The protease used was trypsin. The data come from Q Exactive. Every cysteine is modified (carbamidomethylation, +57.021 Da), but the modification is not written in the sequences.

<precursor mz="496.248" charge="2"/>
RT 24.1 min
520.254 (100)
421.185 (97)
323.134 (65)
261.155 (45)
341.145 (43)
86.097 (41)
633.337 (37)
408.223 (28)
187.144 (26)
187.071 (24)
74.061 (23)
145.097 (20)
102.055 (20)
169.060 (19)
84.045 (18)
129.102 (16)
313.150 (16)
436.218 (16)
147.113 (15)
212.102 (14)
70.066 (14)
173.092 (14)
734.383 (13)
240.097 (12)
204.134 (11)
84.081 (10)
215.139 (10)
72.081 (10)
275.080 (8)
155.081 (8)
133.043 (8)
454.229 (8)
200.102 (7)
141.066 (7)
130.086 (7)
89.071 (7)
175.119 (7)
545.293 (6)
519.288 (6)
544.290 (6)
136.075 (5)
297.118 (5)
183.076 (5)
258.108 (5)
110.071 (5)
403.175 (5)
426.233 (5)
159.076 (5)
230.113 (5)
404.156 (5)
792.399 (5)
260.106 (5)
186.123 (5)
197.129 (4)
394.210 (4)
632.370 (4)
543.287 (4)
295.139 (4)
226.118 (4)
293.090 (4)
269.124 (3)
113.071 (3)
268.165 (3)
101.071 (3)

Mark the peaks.
147.113: y1 | 204.134: y2 | 261.155: y3 | 421.185: y4 | 520.254: y5 | 633.337: y6 | 734.383: y7 | 187.071: b2 | 258.108: b3 | 129.102: y1-H2O | 130.086: y1-NH3 | 186.123: y2-H2O | 403.175: y4-H2O | 404.156: y4-NH3 | 394.210: y8-H2O++ | 169.060: b2-H2O | 240.097: b3-H2O | 341.145: b4-H2O | 454.229: b5-H2O | 102.055: a1 | 159.076: a2 | 230.113: a3 | 145.097: int AT-CO | 155.081: int AT-H2O | 173.092: int AT | 187.144: int TL-CO | 197.129: int TL-H2O | 215.139: int TL | 260.106: int VC | 275.080: int CGG | 72.081: immonium V | 74.061: immonium T | 84.045: immonium E-H2O | 84.081: immonium K-NH3 | 86.097: immonium L/I | 133.043: immonium C(cam)

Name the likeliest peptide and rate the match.
EGATLVCGGK, very high, 99%

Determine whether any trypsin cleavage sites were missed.
No missed sites.

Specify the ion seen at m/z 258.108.
You are looking at b3 at m/z 258.108, which corresponds to the first 3 residues (EGA), charge 1+.

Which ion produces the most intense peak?
What appears at m/z 520.254 is y5, namely the last 5 residues (VCGGK), charge 1+.